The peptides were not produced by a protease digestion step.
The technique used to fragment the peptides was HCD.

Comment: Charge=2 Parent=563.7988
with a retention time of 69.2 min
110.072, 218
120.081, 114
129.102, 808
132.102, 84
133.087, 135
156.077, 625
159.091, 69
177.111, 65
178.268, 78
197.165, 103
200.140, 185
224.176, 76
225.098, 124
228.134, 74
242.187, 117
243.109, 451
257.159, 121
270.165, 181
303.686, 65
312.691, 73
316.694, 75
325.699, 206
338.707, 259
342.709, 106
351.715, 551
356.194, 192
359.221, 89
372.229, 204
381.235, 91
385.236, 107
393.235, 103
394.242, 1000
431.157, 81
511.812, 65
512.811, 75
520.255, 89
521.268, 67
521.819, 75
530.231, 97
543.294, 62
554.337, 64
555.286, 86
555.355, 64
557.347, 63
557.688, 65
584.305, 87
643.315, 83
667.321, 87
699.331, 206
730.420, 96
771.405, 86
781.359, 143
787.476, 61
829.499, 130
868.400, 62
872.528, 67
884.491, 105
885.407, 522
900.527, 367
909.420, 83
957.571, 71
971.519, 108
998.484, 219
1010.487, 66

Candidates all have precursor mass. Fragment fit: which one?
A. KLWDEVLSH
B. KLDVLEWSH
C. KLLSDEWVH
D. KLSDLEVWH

KLWDEVLSH, listed as A. In terms of matched b and y ions, the counts are 13 for A, 7 for B, 5 for C and 5 for D.

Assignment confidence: confident
Ion assignments: y_1 = 156.077, y_7 = 885.407, y_2 = 243.109, y_8 = 998.484, Imm-H = 110.072, y_6 = 699.331, y_3 = 356.194, y_2-H2O = 225.098, b_2 = 242.187, b_8 = 971.519, b_7 = 884.491, y_5 = 584.305, b_6 = 771.405, parent-NH3^2+ = 555.286, int WDE = 431.157, b_2-H2O = 224.176, y_4^2+ = 228.134, Imm-W = 159.091, b_4 = 543.294